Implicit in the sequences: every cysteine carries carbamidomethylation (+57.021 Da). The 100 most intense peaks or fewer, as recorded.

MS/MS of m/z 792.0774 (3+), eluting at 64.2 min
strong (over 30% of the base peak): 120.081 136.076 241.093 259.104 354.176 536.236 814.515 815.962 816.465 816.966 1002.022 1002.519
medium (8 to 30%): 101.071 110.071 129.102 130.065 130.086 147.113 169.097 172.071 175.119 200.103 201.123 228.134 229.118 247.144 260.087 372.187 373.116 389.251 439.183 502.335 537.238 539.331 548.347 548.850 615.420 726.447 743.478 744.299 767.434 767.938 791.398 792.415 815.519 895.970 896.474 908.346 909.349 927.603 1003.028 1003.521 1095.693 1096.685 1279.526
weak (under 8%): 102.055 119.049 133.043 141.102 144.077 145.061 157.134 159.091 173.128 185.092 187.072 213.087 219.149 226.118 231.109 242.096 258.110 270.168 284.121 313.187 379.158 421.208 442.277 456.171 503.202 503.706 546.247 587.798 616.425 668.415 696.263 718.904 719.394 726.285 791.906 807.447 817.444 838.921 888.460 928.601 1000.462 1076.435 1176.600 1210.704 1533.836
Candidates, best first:
1. NGSLPDCPPPEDPAIAQ[+0.9840]LLKKL (prob. 90%)
PTMs: deamidation on Q17
Molecular formula: C105H172N26O34S
Precursor mass error: -6.2 ppm
Backbone bonds with an ion: 8 of 21
Protein match: Phosphoinositide 3-kinase regulatory subunit 4 (PIK3R4, Q99570)
Peaks accounted for: 927.603 (y8) | 1095.693 (y10) | 767.434 (y14(2+)) | 815.962 (y15(2+)) | 895.970 (y16(2+)) | 1002.022 (y18(2+)) | 172.071 (b2) | 259.104 (b3) | 372.187 (b4) | 744.299 (b7) | 1279.526 (b12) | 807.447 (y15-NH3(2+)) | 241.093 (b3-H2O) | 354.176 (b4-H2O) | 726.285 (b7-H2O) | 144.077 (a2) | 231.109 (a3) | 284.121 (internal DPA) | 373.116 (internal PDC) | 421.208 (internal PPPE) | 439.183 (internal PPED) | 536.236 (internal PPPED) | 102.055 (imm(E)) | 133.043 (imm(C(cam))) | 242.096 (b3-H2O iso1) | 537.238 (internal PPPED iso1) | 767.938 (y14(2+) iso1) | 816.465 (y15(2+) iso1) | 816.966 (y15(2+) iso2) | 896.474 (y16(2+) iso1) | 928.601 (y8 iso1) | 1002.519 (y18(2+) iso1) | 1003.028 (y18(2+) iso2)

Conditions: The sample analysed here came from Homo sapiens. Peptides were fragmented with HCD.